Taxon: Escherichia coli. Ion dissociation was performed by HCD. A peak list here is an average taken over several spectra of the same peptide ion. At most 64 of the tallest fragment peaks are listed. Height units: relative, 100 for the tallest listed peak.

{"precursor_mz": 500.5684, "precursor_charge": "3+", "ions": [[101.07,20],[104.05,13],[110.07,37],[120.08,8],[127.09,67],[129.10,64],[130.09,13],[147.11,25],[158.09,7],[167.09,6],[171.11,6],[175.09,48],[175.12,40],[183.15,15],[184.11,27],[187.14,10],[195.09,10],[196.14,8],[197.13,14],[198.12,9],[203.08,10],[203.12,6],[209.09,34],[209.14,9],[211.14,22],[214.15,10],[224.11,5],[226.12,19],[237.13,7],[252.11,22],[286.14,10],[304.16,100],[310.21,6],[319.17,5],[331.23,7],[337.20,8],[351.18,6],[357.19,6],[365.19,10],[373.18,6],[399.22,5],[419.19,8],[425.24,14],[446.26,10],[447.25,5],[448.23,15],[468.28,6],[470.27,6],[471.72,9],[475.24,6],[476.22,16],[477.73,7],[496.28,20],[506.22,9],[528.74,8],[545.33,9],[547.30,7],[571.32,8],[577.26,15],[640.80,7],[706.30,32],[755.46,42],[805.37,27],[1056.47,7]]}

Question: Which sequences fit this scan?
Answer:
#1 AMQLGGHVEASN[Deamidated]ER [secure]

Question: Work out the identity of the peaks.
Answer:
* 175.12 = y_1 +R
* 304.16 = y_2 +E
* 419.19 = y_3 +N[Deamidated]
* 506.22 = y_4 +S
* 577.26 = y_5 +A
* 706.30 = y_6 +E
* 805.37 = y_7 +V
* 471.72 = y_8++ +H
* 1056.47 = y_10 +GG
* 528.74 = y_10++
* 203.08 = b_2 +AM
* 158.09 = y_1-NH3
* 640.80 = y_12-NH3++
* 175.09 = a_2
* 252.11 = int GGH
* 351.18 = int GGHV
* 365.19 = int LGGH
* 101.07 = immonium Q
* 104.05 = immonium M
* 110.07 = immonium H